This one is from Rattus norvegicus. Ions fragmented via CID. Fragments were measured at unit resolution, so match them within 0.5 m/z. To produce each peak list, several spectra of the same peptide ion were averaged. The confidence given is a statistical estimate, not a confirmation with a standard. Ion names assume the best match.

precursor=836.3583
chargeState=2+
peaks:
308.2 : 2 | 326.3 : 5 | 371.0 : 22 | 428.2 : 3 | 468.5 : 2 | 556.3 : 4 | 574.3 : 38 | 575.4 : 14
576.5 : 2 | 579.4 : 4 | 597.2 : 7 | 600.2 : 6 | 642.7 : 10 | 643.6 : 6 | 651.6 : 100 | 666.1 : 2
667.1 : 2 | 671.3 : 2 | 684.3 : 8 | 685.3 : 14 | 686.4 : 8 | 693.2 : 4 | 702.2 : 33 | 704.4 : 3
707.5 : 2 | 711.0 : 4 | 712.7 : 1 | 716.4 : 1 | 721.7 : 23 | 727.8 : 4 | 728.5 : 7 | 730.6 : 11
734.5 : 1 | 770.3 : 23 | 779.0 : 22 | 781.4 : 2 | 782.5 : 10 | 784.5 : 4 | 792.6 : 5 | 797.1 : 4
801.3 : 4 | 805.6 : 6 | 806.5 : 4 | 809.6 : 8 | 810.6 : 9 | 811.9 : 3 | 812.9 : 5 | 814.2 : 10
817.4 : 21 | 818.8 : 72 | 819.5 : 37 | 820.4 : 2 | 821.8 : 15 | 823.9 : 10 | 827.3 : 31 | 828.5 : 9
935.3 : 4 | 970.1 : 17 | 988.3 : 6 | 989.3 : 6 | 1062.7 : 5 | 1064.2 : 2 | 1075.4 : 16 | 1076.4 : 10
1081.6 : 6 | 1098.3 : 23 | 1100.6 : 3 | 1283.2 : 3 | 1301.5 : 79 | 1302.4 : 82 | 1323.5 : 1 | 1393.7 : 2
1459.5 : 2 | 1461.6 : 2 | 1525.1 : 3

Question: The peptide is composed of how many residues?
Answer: Residues: 16.

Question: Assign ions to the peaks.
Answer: 574.3 = y5 | 702.2 = y6 | 817.4 = y7 | 988.3 = y9 | 1075.4 = y10 | 1301.5 = y12 | 651.6 = y12++ | 1459.5 = y14 | 730.6 = y14++ | 779.0 = y15++ | 371.0 = b4 | 597.2 = b6 | 684.3 = b7 | 970.1 = b10 | 1098.3 = b11 | 1323.5 = b13 | 556.3 = y5-H2O | 685.3 = y6-NH3 | 666.1 = b7-H2O | 827.3 = prec-H2O++ | 575.4 = y5 M+1 | 1076.4 = y10 M+1

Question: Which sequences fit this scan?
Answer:
1. DPGTPESGNDQPQSDK [confident]